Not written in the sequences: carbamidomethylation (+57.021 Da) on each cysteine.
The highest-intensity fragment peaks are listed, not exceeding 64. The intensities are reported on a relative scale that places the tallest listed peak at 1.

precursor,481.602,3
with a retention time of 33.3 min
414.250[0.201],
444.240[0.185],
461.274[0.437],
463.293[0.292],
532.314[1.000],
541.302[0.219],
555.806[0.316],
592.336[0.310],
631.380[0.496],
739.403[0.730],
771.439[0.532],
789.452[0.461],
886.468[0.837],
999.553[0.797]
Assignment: ITTQLFFESTKK
Probability: 90%
Other possibilities: none
Formula: C67H107N15O20
Calculated mass: 1441.7817 Da
Intensity explained: 51%
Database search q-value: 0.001
Protein match: Protein TIC 214 (TIC214, P56785)
Position in protein: 1097-1108
Species: Arabidopsis thaliana
Residues the ladder does not order: I1-Q4, S9-K12
Peak identities:
y4: 463.293
y5: 592.336
y6: 739.403
y7: 886.468
y8: 999.553
b4: 444.240
y9-NH3(2+): 555.806
Probably co-isolated: LVAEAGIGTVASGVAK/3 at m/z 481.61, with y5 461.274, y6 532.314, b6 541.302, y7 631.380, y9 789.452

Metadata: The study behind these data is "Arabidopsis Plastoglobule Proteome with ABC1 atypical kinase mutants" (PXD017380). The sample was obtained from Arabidopsis thaliana. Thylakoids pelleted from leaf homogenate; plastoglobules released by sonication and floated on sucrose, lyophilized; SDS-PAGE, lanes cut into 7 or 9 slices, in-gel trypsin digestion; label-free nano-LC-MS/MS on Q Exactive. Sample details: strain: Col-0; time: 2.5 weeks growth; medium: soil, 16 hour photoperiod. The protease here was trypsin. The peptides were measured on Q Exactive.